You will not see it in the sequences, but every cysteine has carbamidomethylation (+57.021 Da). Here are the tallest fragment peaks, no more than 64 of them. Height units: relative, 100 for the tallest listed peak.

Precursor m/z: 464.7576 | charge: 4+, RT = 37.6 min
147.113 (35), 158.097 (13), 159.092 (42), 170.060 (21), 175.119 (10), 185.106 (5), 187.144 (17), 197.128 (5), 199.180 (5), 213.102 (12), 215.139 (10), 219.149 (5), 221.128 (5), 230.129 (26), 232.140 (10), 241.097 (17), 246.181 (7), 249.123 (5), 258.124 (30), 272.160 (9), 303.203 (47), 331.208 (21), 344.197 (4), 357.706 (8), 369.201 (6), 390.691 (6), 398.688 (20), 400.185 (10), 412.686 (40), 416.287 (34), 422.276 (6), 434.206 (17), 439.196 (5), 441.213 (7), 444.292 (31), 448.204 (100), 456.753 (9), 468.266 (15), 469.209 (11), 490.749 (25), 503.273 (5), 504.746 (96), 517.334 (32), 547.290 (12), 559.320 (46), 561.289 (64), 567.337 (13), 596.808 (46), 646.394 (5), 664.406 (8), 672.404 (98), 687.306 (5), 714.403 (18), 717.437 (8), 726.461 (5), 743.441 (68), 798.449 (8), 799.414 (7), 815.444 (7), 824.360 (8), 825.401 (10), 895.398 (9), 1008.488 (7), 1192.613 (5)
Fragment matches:
m/z 448.20: b8++
m/z 504.75: b9++
m/z 561.29: b10++
m/z 303.20: y3
m/z 596.81: b11++
m/z 412.69: b7++
m/z 147.11: y1
m/z 416.29: y4
m/z 517.33: y5
m/z 187.14: internal TL-CO
m/z 215.14: internal TL
m/z 895.40: b8
m/z 272.16: internal TLG
m/z 664.41: y6
m/z 824.36: b7
m/z 246.18: y2
m/z 1008.49: b9
m/z 687.31: b6
m/z 439.20: b8-H2O++
m/z 249.12: internal FT
m/z 221.13: internal FT-CO
m/z 197.13: internal TL-H2O
m/z 1192.61: b11
m/z 646.39: y6-H2O
First choice: DGQTREHALLAFTLGVK
Confidence: 99%
Other contenders: none in contention
Elemental formula: C82H134N24O25
Theoretical neutral mass: 1854.9952 Da
Share of listed intensity explained: 46%
Bond coverage: 11 of 16
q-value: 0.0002
Neutral mass: 1855.001 Da
Residues the ladder does not order: D1-E6

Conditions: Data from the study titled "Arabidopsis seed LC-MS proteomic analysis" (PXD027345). Source species: Arabidopsis thaliana. The sample: strain: Columbia-0; material: germinating seeds; genotype: wild type; extract: total protein, chloroform/methanol precipitation, tryptic digest. Peptides were produced with trypsin as the protease. Fragmentation was carried out by HCD, with Q Exactive HF as the instrument.